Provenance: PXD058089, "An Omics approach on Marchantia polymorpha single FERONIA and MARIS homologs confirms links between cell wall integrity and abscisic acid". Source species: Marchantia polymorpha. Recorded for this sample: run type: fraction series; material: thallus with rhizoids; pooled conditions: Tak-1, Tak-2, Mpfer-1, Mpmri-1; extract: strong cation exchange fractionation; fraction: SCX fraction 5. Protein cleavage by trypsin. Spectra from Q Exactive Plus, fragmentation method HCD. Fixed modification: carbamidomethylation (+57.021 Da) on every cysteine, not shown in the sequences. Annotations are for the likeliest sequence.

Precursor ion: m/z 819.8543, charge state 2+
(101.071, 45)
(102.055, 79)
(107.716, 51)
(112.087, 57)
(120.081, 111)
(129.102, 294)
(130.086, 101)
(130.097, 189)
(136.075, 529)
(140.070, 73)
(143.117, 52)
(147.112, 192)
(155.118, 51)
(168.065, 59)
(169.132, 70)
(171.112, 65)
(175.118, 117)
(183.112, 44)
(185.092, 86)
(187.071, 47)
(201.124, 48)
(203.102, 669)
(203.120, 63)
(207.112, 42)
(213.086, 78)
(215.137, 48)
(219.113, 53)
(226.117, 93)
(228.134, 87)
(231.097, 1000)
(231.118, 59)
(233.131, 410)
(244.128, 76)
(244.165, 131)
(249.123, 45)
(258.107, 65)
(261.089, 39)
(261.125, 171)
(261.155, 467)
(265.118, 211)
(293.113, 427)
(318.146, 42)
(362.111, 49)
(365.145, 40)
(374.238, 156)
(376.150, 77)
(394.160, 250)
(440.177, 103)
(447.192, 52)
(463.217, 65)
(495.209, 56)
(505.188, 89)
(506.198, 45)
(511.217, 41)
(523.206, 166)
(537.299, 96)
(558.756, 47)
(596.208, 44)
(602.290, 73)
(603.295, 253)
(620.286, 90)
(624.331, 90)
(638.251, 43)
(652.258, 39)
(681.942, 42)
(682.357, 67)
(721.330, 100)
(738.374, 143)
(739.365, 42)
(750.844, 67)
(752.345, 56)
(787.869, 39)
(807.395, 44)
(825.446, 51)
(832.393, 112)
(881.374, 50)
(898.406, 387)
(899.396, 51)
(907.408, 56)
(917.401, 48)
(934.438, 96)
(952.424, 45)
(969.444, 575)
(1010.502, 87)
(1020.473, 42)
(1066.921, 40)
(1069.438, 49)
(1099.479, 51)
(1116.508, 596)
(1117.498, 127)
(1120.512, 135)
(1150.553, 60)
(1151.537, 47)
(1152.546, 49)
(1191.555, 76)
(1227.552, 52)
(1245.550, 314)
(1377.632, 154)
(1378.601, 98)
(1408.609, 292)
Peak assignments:
y1 147.112
y2 261.155
y3 374.238
y4 537.299
y5 624.331
y6 738.374
y7 898.406
y8 969.444
y9 1116.508
y9 2+ 558.756
y10 1245.550
y11 1408.609
b2 231.097
b3 394.160
b4 523.206
y1-H2O 129.102
y1-NH3 130.086
y2-NH3 244.128
y7-NH3 881.374
y8-NH3 952.424
y9-NH3 1099.479
y10-H2O 1227.552
b2-H2O 213.086
b3-H2O 376.150
b4-H2O 505.188
b5-H2O 652.258
a2 203.102
a4 495.209
int FA 219.113
int IN 228.134
int EY-CO 265.118
int EY 293.113
int CNS 362.111
int NSY 365.145
int YEF 440.177
int YEFA 511.217
imm E 102.055
imm F 120.081
imm Y 136.075
Proposed peptide: TEYEFACNSYINK (prob. 0.90)
Monoisotopic mass: 1637.7032 Da; Mass error: -5.6 ppm; Bond coverage: 11 of 12; Measured neutral mass: 1637.694 Da